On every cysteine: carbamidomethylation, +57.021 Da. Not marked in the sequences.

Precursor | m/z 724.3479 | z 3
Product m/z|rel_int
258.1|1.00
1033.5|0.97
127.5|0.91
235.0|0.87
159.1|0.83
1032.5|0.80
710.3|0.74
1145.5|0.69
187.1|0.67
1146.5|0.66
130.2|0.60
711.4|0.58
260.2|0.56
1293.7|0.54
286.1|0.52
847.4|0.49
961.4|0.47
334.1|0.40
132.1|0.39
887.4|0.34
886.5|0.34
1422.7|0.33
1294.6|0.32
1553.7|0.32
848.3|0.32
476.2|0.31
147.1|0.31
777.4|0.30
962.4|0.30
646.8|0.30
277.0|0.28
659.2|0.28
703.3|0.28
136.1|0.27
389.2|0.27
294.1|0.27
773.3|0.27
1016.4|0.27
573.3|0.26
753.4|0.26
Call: VWSMVM[Oxidation]EFLANHSFSELK
Confidence: 0.55
Other candidates: VWSM[Oxidation]VMEFLANHSFSELK, probability 0.45
The doubt is over which residue is modified.
From protein: Leucine--tRNA ligase (leuS, Q114V5); Organism: Trichodesmium erythraeum
Ion assignments for the first candidate:
y1	147.1
imm(W)	159.1
a2	258.1
y2	260.2
b2	286.1
y3	389.2
y4	476.2
y10++	573.3
y11++	646.8
y12-NH3++	703.3
y6	710.3
y7	847.4
y7 iso1	848.3
y8	961.4
y8 iso1	962.4
y9	1032.5
y10	1145.5

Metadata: Derived from Trichodesmium erythraeum IMS101. Experimental condition: strain: IMS101. The digest was prepared with trypsin. Measurements were performed with Orbitrap Fusion as the instrument. Fragment m/z values are accurate only to about 0.5.